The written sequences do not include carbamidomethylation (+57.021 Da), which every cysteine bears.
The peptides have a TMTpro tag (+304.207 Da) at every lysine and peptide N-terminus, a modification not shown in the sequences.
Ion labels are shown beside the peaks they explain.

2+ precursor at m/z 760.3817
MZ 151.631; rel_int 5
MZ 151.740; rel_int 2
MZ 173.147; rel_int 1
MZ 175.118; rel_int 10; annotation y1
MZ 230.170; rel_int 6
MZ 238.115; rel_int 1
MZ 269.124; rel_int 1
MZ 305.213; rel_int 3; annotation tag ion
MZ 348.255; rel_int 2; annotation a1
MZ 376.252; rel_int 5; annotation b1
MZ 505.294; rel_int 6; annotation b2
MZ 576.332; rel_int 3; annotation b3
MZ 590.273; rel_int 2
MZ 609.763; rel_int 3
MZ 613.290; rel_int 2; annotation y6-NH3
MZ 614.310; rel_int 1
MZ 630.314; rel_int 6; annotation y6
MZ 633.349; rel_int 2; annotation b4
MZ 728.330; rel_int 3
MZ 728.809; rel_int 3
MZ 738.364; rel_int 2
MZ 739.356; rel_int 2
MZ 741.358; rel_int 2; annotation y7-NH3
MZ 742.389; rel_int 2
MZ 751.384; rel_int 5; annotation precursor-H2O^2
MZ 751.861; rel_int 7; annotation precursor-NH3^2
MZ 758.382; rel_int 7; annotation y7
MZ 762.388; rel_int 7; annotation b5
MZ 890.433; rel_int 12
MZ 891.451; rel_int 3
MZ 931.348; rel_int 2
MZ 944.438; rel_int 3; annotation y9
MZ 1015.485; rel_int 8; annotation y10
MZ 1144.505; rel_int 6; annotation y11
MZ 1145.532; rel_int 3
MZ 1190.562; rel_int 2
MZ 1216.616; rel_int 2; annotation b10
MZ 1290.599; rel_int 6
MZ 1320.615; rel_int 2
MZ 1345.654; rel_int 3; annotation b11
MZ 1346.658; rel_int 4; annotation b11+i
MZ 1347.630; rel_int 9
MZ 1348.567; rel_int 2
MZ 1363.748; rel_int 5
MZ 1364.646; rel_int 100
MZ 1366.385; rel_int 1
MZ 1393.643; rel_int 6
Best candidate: AEAGEQPGTAER
Conf.: 99%
Calculated monoisotopic mass: 1518.7599 Da
Error: -7.3 ppm
Matched intensity: 33%
Bonds covered: 8 of 11
Source protein: Ribosomal RNA processing protein 1 homolog A (RRP1, P56182)
Precursor neutral mass: 1518.749 Da
Order not shown by the fragments: P7-A10

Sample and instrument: The study's record names Homo sapiens and Bos taurus. The sample: strain: Expi293; material: cell line tryptic peptides; treatment: Tris quench. Enzyme: trypsin. Which instrument and fragmentation? Orbitrap Ascend and HCD.